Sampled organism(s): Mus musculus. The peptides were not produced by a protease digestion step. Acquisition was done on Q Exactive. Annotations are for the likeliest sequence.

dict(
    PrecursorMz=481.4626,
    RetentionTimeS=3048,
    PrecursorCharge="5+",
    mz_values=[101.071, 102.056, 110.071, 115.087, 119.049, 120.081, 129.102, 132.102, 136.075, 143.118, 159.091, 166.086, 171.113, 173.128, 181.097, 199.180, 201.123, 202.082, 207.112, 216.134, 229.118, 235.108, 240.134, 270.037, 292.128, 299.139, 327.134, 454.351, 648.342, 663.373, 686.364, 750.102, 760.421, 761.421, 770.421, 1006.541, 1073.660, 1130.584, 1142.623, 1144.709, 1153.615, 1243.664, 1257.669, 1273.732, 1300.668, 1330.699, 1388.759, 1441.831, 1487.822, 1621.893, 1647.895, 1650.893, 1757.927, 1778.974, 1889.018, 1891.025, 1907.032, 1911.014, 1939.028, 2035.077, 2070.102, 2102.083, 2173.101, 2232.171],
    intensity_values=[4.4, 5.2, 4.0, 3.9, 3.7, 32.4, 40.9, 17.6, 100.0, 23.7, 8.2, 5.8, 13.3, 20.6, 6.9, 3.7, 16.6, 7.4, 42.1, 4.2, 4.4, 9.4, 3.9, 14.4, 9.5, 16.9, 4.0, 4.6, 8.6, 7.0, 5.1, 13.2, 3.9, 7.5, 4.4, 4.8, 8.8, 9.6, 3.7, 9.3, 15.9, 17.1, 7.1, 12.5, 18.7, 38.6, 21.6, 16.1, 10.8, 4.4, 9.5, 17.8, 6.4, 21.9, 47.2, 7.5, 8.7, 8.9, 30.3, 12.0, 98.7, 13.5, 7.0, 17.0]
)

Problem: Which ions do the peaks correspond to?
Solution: 132.102 = y1, 1073.660 = y9, 1273.732 = y11, 1388.759 = y12, 1487.822 = y13, 1650.893 = y14, 1778.974 = y15, 1907.032 = y16, 2070.102 = y17, 171.113 = b2, 686.364 = y12-17^2+, 1889.018 = y16-18, 143.118 = a2, 201.123 = internal-DI-28, 207.112 = internal-AY-28, 216.134 = internal-SK, 229.118 = internal-DI, 235.108 = internal-AY, 292.128 = internal-YQ, 299.139 = internal-YY-28, 327.134 = internal-YY, 101.071 = immonium Q, 102.056 = immonium E, 136.075 = immonium Y

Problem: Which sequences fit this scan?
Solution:
- VAYYQKYVDEASKKEIKDIL	99%